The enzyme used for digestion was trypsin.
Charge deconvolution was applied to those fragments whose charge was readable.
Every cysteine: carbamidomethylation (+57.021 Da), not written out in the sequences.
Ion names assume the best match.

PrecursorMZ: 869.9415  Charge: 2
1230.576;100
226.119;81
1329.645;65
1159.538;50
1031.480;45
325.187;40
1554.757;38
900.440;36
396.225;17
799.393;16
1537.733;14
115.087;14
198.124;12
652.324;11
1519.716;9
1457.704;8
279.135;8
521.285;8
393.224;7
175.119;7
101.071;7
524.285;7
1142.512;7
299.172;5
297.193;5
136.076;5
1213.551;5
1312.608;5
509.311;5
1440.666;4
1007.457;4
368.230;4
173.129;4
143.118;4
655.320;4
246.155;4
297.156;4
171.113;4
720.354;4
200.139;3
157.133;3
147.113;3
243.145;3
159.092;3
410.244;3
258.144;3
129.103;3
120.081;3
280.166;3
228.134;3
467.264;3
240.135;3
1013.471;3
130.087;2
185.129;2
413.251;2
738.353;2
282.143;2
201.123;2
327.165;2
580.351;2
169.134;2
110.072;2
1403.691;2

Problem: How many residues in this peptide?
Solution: Length: 15 residues.

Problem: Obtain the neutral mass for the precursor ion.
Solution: M = (m/z − 1.00728) × 2 = 1737.868 Da.

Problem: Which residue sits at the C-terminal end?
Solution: Arginine, symbol R.

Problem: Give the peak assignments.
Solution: {"y(10)+": 1230.576, "internal PQ": 226.119, "y(11)+": 1329.645, "y(9)+": 1159.538, "y(8)+": 1031.480, "internal PQV": 325.187, "y(13)+": 1554.757, "y(7)+": 900.440, "internal APQV": 396.225, "y(6)+": 799.393, "y(13)-NH3+": 1537.733, "internal PQ-CO": 198.124, "y(5)+": 652.324, "y(12)+": 1457.704, "y(4)+": 521.285, "y(3)+": 393.224, "y(1)+": 175.119, "imm Q": 101.071, "internal PQVAQ": 524.285, "y(9)-NH3+": 1142.512, "internal QVA": 299.172, "y(10)-NH3+": 1213.551, "y(11)-NH3+": 1312.608, "b(5)+": 509.311, "y(12)-NH3+": 1440.666, "internal VA-CO": 143.118, "internal PQVAQM": 655.320, "y(2)+": 246.155, "internal APQ": 297.156, "internal VA": 171.113, "y(12)-H2O++": 720.354, "internal QV-CO": 200.139, "a(2)+": 157.133, "b(4)+": 410.244, "imm F": 120.081, "internal QV": 228.134, "y(8)-H2O+": 1013.471, "b(2)+": 185.129, "b(6)+": 580.351}

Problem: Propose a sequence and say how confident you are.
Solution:
#1 LAPQVAQMTFMQFAR, probability 99%

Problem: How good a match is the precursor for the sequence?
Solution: Compared with the calculated m/z (869.9420), the error amounts to -0.6 ppm.